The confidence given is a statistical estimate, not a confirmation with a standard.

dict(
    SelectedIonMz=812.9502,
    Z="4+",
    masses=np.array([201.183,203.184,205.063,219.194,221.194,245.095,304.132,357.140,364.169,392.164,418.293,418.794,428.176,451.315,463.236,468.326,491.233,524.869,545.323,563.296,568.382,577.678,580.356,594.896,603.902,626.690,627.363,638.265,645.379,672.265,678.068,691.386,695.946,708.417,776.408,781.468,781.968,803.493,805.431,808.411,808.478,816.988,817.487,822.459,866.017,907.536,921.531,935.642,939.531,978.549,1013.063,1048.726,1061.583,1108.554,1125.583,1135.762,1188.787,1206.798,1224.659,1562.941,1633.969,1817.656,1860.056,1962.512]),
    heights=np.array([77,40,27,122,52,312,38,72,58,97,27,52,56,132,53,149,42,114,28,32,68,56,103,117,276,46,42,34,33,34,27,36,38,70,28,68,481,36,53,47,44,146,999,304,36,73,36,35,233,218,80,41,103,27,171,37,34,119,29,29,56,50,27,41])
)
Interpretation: (+304.21)-K(+304.21)VVISAPSGDAPM(+15.99)FVM(+15.99)GVNQEK(+304.21)
Match confidence: 95%
Alternatives: none close
Calculated mass: 3247.7713 Da | Precursor mass error: +0.1 ppm | Bonds covered: 18 of 21 | Measured neutral mass: 3247.772 Da | Residues whose order the peaks leave open: K1-V2, P7-S8, G9-D10
Peak assignments:
y1: 451.315
y2: 580.356
y3: 708.417
y4: 822.459
y5: 921.531
y6: 978.549
y7: 1125.583
y7 2+: 563.296
y8: 1224.659
y11 2+: 808.411
b2 2+: 418.794
b3: 935.642
b3 2+: 468.326
b4: 1048.726
b4 2+: 524.869
b5: 1135.762
b5 2+: 568.382
b6: 1206.798
b6 2+: 603.902
b8 2+: 695.946
b10: 1562.941
b10 2+: 781.968
b11: 1633.969
b11 2+: 817.487
b12 2+: 866.017
b13 2+: 939.531
b14 2+: 1013.063
y3-NH3: 691.386
y4-NH3: 805.431
y7-CH4SO: 1061.583
y7-NH3: 1108.554
y11-CH4SO 2+: 776.408
b6-H2O: 1188.787
b6-H2O 2+: 594.896
b13-H2O: 1860.056
int. M(+15.99)G: 205.063
int. PM(+15.99): 245.095
int. VM(+15.99)G: 304.132
int. PSGD: 357.140
int. PM(+15.99)F: 392.164
int. PSGDA: 428.176
int. PM(+15.99)FV: 491.233
int. PM(+15.99)FVM(+15.99): 638.265

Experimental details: Sample from Phaeodactylum tricornutum. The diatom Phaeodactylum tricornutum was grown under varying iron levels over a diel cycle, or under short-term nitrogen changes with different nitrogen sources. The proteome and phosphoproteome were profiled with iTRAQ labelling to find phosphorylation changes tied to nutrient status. Experimental condition: material: cells; fraction: fraction 3. Instrument for these spectra: LTQ Orbitrap Velos.